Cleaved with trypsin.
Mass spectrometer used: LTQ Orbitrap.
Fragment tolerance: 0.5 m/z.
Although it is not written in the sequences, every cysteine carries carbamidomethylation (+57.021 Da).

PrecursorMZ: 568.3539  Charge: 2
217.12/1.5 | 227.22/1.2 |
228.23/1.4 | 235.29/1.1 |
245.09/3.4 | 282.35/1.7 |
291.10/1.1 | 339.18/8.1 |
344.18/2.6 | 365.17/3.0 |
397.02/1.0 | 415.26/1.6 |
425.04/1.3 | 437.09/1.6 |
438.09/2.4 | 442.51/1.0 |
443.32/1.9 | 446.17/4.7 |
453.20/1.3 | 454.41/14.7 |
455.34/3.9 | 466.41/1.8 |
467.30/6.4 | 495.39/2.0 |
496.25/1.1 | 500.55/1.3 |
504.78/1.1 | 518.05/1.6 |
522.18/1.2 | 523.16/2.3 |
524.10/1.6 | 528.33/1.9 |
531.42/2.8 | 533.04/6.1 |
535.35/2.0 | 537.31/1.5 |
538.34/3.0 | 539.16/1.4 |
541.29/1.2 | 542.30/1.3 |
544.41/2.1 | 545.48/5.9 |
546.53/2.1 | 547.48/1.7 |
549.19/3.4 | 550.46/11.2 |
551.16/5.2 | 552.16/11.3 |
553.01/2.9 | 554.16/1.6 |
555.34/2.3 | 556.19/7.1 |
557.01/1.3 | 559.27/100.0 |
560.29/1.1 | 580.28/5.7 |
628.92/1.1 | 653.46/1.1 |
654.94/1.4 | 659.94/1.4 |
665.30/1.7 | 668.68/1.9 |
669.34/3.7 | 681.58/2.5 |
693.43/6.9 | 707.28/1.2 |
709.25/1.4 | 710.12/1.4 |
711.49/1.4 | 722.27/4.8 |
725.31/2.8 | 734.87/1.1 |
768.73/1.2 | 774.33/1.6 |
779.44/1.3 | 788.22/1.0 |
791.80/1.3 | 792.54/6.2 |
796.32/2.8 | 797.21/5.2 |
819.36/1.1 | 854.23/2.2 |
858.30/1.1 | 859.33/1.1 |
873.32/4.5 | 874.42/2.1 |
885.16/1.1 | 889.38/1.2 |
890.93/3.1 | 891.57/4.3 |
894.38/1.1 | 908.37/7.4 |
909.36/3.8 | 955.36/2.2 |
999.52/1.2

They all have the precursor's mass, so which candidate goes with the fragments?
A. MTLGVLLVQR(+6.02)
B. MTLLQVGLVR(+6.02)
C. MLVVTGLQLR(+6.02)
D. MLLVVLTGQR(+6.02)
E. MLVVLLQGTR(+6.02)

Answer: E
Looking at matched b and y ions, we get 1 for A, 3 for B, 11 for C, 9 for D and 18 for E.

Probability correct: 99%
Assignments: 339.18 (y3), 467.30 (y4), 580.28 (y5), 693.43 (y6), 792.54 (y7), 891.57 (y8), 245.09 (b2), 344.18 (b3), 556.19 (b5), 669.34 (b6), 538.34 (b5-H2O), 559.27 (parent-H2O^2+), 539.16 (b5-H2O 13C), 557.01 (b5 13C)